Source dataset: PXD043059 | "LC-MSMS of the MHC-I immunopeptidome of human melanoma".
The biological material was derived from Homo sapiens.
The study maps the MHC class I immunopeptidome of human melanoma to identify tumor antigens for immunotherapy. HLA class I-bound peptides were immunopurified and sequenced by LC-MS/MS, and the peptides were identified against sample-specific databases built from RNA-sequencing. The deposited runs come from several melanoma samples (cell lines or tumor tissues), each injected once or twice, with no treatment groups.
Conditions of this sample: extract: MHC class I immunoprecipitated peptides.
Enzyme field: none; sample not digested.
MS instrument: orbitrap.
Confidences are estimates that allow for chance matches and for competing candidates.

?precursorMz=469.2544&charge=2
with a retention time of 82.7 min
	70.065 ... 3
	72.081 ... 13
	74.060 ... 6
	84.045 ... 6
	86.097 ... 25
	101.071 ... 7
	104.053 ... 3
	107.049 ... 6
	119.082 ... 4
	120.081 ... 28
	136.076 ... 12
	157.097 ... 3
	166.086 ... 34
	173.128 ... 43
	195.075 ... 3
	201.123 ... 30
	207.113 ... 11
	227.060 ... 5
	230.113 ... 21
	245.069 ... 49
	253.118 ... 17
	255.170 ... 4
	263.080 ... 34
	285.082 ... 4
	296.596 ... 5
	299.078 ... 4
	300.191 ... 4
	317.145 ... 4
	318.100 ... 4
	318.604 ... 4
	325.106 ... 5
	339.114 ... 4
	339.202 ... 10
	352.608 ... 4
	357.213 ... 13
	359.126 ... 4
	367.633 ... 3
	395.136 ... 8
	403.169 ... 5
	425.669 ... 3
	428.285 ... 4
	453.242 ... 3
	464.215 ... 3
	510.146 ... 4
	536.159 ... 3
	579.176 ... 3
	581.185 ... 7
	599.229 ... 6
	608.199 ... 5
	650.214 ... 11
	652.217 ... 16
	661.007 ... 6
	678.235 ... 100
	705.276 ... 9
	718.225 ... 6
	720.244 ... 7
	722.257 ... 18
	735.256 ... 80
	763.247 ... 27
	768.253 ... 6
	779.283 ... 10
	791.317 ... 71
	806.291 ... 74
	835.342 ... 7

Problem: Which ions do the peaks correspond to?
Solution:
y1: 166.09
y2: 253.12
b2: 201.12
b3: 300.19
b4: 357.21
y4-H2O: 464.22
b4-H2O: 339.20
a2: 173.13
int TQS: 317.15
imm V: 72.08
imm T: 74.06
imm Q-NH3: 84.05
imm L/I: 86.10
imm Q: 101.07
imm F: 120.08

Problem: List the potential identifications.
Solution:
1) SLVGVTQSF (98%)

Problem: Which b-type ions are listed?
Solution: b2, b3 and b4.

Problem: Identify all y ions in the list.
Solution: y1 and y2.